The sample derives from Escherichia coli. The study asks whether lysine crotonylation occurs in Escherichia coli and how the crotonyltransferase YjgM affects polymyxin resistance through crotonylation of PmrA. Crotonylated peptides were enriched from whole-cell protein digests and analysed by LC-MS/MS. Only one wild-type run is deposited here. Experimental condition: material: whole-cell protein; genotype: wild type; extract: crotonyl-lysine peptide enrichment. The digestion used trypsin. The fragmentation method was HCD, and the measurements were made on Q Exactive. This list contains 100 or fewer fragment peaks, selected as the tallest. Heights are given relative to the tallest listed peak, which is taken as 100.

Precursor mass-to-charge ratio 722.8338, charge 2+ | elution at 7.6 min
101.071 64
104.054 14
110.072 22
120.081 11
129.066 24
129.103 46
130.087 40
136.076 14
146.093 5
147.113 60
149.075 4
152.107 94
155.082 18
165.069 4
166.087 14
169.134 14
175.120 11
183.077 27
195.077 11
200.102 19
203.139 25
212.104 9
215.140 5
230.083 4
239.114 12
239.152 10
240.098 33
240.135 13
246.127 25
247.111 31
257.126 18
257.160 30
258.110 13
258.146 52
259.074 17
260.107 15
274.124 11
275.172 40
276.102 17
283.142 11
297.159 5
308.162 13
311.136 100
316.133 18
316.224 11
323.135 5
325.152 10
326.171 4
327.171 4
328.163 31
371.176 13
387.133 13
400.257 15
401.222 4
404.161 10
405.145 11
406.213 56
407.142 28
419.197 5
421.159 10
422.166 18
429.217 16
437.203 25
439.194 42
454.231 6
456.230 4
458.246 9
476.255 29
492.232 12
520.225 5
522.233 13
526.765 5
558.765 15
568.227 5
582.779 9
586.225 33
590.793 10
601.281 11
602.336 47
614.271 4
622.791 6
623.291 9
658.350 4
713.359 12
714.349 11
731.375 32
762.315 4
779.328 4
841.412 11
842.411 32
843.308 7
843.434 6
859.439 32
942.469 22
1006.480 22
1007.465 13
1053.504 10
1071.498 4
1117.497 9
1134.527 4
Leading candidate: (pyro)-QAQQM(ox)QEK(cr)MQK [secure, 99%]
Modified residues: cyclisation to pyroglutamate on the N-terminus, oxidation on M5 and crotonylation on K8 | Theoretical neutral mass: 1443.6486 Da | Bond coverage: 9 of 10 | Taxon: Escherichia coli
Peaks accounted for: Q immonium at 101.071, M immonium at 104.054, y(1)-H2O at 129.103, y(1)-NH3 at 130.087, y(1) at 147.113, a(2) at 155.082, b(2)-H2O at 165.069, b(2) at 183.077, internal-AQ at 200.102, internal-QE-H2O at 240.098, internal-QQ at 257.126, y(2)-H2O at 257.160, internal-QE at 258.110, y(2)-NH3 at 258.146, internal-MQ at 260.107, y(2) at 275.172, internal-QM(ox) at 276.102, a(3) at 283.142, internal-EK(cr)-H2O at 308.162, b(3) at 311.136, internal-EK(cr) at 326.171, internal-AQQ at 328.163, internal-M(ox)QE-H2O at 387.133, internal-QQM(ox) at 404.161, internal-M(ox)QE at 405.145, y(3) at 406.213, b(4)-NH3 at 422.166, b(4) at 439.194, internal-QEK(cr) at 454.231, internal-K(cr)MQ at 456.230, b(8)++ at 520.225, b(5)-CH4SO at 522.233, y(8)-H2O++ at 558.765, b(5)-H2O at 568.227, b(5) at 586.225, y(4) at 602.336, y(9)-H2O++ at 622.791, y(9)-NH3++ at 623.291, y(5)-H2O at 713.359, y(5)-NH3 at 714.349, y(5) at 731.375, b(7)-CH4SO at 779.328, y(6)-H2O at 841.412, y(6)-NH3 at 842.411, y(6) at 859.439, y(7)-CH4SO at 942.469, y(7) at 1006.480, y(8)-NH3 at 1117.497, y(8) at 1134.527